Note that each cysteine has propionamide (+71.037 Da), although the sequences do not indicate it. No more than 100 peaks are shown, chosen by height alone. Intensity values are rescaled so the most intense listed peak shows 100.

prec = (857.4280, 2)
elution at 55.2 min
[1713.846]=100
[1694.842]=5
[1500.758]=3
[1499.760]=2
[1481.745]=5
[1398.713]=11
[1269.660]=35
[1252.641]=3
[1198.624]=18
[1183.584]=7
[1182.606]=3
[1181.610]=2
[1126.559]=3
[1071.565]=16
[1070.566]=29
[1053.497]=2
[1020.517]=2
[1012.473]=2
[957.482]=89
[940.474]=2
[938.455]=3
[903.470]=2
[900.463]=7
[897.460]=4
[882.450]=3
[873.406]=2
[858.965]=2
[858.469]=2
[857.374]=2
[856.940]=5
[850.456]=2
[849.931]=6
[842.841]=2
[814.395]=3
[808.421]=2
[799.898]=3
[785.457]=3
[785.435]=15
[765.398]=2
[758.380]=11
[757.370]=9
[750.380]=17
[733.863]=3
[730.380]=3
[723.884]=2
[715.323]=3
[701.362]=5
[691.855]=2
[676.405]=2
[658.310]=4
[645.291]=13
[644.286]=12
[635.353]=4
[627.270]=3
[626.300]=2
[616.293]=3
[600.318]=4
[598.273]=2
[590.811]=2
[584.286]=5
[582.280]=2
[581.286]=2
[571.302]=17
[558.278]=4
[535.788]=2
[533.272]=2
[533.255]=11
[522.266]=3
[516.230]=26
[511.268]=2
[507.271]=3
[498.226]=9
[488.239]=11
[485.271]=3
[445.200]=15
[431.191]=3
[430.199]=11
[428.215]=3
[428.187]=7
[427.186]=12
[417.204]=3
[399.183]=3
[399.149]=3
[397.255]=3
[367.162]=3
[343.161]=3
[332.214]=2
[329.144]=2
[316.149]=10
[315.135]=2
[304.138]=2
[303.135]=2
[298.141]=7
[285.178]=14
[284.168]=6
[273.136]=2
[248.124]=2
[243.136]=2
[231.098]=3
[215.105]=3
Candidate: DVTEAQIGDTLCLHK - confident
Modified residues: only the fixed ones; Elemental formula: C72H120N20O26S; Calculated monoisotopic mass: 1712.8403 Da; Mass error: +0.6 ppm; Taxon: Homo sapiens; Order taken from the database: D1-V2, T10-L11, H14-K15
Peak annotations: {"215.105": "b2", "231.098": "int(TE)", "284.168": "y2", "298.141": "b3-H2O", "316.149": "b3", "329.144": "int(EAQ)", "397.255": "y3", "427.186": "b4-H2O", "428.187": "b4-H2O 13C", "445.200": "b4", "488.239": "a5", "498.226": "b5-H2O", "516.230": "b5", "535.788": "y9^2+", "571.302": "y4", "590.811": "y10-H2O^2+", "616.293": "a6", "627.270": "b6-NH3", "644.286": "b6", "750.380": "y13^2+", "757.370": "b7", "785.435": "y6", "814.395": "b8", "882.450": "y7-H2O", "900.463": "y7", "957.482": "y8", "1012.473": "b10-H2O", "1070.566": "y9", "1071.565": "y9 13C", "1181.610": "y10-NH3", "1182.606": "y10-NH3 13C", "1198.624": "y10", "1252.641": "y11-NH3", "1269.660": "y11", "1398.713": "y12", "1481.745": "y13-H2O", "1499.760": "y13", "1500.758": "y13 13C", "1713.846": "parent"}

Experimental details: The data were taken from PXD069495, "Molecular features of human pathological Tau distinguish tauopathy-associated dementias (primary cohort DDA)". The sample analysed here came from Homo sapiens. Sample conditions: material: cerebral cortex; clinical group: chronic traumatic encephalopathy; extract: sarkosyl-insoluble fraction. The digesting enzyme was trypsin. What were the spectra measured on? timsTOF Pro.